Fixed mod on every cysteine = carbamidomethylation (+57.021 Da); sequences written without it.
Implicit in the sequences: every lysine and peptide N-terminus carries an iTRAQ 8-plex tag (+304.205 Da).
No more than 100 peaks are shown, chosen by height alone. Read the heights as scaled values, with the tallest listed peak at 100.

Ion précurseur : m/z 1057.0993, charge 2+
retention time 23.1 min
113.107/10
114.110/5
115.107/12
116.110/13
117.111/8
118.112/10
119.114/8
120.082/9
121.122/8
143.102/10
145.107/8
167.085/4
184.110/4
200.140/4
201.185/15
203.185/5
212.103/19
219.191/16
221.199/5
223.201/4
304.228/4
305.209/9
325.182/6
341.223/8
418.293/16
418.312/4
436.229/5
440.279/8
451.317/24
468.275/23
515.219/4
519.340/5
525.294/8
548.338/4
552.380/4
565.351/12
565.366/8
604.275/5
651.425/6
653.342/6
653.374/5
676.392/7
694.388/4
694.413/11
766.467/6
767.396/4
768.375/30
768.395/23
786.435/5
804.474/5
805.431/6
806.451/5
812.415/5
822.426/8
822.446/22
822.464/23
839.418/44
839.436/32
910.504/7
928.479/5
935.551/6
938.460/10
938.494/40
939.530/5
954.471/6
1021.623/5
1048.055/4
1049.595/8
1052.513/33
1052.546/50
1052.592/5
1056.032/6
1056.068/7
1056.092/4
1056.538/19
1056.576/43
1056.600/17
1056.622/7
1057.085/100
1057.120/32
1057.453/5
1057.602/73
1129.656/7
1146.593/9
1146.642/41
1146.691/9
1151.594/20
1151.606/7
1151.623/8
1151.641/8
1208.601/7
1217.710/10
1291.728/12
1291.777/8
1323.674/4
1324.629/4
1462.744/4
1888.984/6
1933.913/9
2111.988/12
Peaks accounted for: {"451.317": "y1 +K", "651.425": "y3 +VT", "766.467": "y4 +D", "1291.728": "y9", "418.293": "b1 +I", "519.340": "b2 +T", "822.446": "b5 +STD", "1462.744": "b11", "839.436": "y13-H2O^2+", "1057.085": "precursor^2+", "305.209": "cleaved tag", "113.107": "reporter ion", "114.110": "reporter ion", "115.107": "reporter ion", "116.110": "reporter ion", "117.111": "reporter ion", "118.112": "reporter ion", "119.114": "reporter ion", "121.122": "reporter ion"}
Peptide: ITSTDPVTDIDVTK
Conf.: 90%
Theoretical neutral mass: 2112.1775 Da | Precursor mass error: +3.1 ppm | Bonds covered: 6 of 13 | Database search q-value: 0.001 | Precursor neutral mass: 2112.184 Da

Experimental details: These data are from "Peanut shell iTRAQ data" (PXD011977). The sample under study is from Arachis hypogaea. Sample conditions: run type: fraction series; material: shell; extract: high-pH reversed-phase peptide fraction; itraq channels: mixed treatment conditions. Protein cleavage by trypsin. Measured on TripleTOF 5600.